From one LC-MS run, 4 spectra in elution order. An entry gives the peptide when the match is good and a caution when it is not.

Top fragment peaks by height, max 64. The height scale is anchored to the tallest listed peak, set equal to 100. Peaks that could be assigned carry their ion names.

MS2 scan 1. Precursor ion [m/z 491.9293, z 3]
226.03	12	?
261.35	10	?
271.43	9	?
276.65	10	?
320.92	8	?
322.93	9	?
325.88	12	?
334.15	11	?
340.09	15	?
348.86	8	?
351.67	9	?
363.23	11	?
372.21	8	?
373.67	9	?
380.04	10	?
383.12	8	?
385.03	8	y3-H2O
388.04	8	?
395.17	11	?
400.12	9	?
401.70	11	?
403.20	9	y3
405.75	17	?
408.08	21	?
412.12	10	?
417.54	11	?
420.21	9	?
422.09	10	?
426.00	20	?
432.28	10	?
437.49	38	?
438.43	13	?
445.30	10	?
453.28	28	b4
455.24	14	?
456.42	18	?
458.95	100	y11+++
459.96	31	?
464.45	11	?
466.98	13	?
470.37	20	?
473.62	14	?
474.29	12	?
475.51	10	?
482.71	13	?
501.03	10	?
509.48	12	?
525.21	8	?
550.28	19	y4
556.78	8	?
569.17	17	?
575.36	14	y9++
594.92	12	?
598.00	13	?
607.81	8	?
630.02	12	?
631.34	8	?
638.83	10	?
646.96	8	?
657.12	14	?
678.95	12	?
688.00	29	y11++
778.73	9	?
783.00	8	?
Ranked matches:
- VPQKTIQEM[Oxidation]QQK (confidence 99%)
PTMs: oxidation on M9; Chemical formula: C62H108N18O21S; Explained intensity: 23%

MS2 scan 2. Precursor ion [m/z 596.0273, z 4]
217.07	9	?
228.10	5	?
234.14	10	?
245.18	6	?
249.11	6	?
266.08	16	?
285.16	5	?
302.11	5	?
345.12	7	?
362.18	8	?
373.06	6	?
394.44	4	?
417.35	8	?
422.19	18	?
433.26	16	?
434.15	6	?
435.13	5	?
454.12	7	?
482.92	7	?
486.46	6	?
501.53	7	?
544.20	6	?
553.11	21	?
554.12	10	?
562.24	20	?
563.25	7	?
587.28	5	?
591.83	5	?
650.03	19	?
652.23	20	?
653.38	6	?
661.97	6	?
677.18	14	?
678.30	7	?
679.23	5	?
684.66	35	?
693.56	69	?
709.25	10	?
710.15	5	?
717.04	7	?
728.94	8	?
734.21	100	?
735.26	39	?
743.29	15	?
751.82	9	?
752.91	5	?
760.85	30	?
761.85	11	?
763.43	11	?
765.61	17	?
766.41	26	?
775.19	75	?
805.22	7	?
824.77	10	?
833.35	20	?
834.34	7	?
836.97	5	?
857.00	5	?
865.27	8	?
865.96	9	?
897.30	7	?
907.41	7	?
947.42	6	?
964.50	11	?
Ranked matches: no peptide assigned

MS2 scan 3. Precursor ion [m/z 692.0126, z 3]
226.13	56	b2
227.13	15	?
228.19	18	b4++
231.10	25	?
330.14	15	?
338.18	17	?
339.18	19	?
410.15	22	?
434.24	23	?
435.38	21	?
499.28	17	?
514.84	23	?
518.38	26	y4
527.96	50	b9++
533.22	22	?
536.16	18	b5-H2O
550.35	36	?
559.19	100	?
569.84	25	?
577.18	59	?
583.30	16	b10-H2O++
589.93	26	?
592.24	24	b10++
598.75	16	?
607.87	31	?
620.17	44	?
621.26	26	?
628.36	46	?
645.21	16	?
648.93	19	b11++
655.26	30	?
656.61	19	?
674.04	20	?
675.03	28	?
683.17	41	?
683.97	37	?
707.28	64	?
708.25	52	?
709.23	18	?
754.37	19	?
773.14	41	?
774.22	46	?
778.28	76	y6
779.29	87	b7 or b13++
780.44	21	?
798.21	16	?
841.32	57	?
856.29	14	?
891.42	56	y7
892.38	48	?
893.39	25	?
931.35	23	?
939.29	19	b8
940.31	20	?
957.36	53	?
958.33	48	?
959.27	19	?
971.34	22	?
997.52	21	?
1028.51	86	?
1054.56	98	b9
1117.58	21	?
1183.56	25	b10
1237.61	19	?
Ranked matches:
- KPDNVPKC[Carbamidomethyl]DEILM[Oxidation]EEIK (confidence 90%)
PTMs: carbamidomethylation on C8 and oxidation on M13; Chemical formula: C88H148N22O31S2; Explained intensity: 27%

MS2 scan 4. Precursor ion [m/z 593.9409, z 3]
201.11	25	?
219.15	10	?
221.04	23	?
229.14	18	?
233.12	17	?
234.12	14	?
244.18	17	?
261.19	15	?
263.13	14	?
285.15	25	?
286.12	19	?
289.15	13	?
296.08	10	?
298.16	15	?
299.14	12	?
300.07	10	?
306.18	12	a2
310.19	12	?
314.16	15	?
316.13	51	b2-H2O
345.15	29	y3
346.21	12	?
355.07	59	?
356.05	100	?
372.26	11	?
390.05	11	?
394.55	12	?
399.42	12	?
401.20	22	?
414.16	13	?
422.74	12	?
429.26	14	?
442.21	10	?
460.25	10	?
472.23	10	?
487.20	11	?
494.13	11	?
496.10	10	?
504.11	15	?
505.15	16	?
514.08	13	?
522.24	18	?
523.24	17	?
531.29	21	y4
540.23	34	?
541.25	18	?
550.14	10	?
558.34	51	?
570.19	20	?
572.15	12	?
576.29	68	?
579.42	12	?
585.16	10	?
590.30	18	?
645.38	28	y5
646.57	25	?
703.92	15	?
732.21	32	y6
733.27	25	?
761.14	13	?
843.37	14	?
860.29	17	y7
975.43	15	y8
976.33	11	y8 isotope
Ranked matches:
- WFDGTPTDQSNWGIR (confidence 90%)
PTMs: none; Chemical formula: C80H110N22O25; Explained intensity: 17%

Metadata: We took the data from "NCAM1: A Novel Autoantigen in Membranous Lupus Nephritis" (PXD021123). Species of origin: Homo sapiens. Proteins were proteolysed with trypsin. The fragmentation method was HCD, and the measurements were made on Orbitrap Fusion Lumos. Low-resolution MS/MS; allow 0.5 m/z on fragment masses.